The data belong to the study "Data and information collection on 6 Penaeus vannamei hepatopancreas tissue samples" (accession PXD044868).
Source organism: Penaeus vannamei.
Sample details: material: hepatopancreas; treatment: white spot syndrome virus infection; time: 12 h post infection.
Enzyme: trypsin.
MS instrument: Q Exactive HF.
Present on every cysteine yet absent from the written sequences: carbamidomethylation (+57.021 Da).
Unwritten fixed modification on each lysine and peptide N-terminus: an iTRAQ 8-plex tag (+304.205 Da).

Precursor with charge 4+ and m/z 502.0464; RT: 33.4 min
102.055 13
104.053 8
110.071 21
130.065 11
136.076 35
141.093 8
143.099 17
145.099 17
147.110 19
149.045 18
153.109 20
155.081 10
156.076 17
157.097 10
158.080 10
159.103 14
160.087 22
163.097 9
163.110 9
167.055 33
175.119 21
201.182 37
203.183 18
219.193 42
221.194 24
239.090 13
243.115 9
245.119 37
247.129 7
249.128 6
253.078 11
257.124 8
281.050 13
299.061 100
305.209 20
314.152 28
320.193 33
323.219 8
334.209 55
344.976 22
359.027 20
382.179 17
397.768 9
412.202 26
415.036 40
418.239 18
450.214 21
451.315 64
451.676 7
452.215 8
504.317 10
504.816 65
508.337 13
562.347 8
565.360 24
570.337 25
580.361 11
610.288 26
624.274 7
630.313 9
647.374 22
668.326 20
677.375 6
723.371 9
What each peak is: [(451.315, "y_1 +K"), (508.337, "y_2 +G"), (565.360, "y_3 +G"), (397.768, "b_2++ +GK"), (504.816, "b_4++ +VD"), (570.337, "b_5++ +M"), (647.374, "b_7++ +PG"), (104.053, "M immonium"), (305.209, "intact tag")]
Top hit: GKVDMPGFGGK, probability 99%
PTMs: only the fixed ones
Elemental formula: C69[13C]21H149N22[15N]3O23S
Monoisotopic mass: 2004.1594 Da
Mass error: -1.5 ppm
Matched intensity: 19%
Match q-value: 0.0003
From protein: Uncharacterized protein (C7M84_008331, A0A3R7QAY8)
Organism: Penaeus vannamei
Measured neutral mass: 2004.156 Da